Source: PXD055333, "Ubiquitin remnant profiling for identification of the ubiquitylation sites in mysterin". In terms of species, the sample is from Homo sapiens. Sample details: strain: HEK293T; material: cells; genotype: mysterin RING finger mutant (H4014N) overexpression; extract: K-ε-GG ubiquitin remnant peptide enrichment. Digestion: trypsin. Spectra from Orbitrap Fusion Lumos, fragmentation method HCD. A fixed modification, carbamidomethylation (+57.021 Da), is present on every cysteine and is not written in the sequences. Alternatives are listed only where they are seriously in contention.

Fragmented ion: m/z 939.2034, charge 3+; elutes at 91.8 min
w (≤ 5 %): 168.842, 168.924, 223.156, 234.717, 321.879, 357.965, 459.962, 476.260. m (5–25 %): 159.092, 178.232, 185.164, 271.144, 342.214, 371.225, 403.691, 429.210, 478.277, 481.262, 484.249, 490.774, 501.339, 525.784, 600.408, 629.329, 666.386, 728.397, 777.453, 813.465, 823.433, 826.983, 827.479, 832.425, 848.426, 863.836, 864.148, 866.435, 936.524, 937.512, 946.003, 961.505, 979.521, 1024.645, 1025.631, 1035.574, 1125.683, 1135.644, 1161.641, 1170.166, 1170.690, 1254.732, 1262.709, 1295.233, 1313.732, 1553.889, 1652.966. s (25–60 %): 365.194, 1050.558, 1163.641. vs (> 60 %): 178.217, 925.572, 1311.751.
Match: VQHITDATLAIVK(gg)GETVPLDVLQIK 99%
Modifications: a diglycine remnant of ubiquitin on K13
Precursor mass error: +1.0 ppm
Intensity explained: 64%
Cleavages seen: 14 of 24
Species: Homo sapiens
Observed mass: 2814.588 Da
Residues the ladder does not order: V1-H3, T5-T8, P18-D20, L22-K25
Fragment annotation: internal VK(gg) (342.21) | b3 (365.19) | y3-NH3 (371.23) | internal K(gg)GE (429.21) | b4 (478.28) | b9-H2O^2 (481.26) | y4 (501.34) | b10^2 (525.78) | y5 (600.41) | internal PLDVLQ (666.39) | y13^2 (777.45) | y14^2 (826.98) | y14^2 13C (827.48) | b8-H2O (848.43) | b8 (866.44) | y8 (925.57) | b17-NH3^2 (937.51) | b9-H2O (961.51) | b9 (979.52) | y9 (1024.65) | b10 (1050.56) | y10 (1125.68) | a11 (1135.64) | b11 (1163.64) | y11 (1254.73) | b12 (1262.71) | y12 (1311.75) | y13 (1553.89) | y14 (1652.97)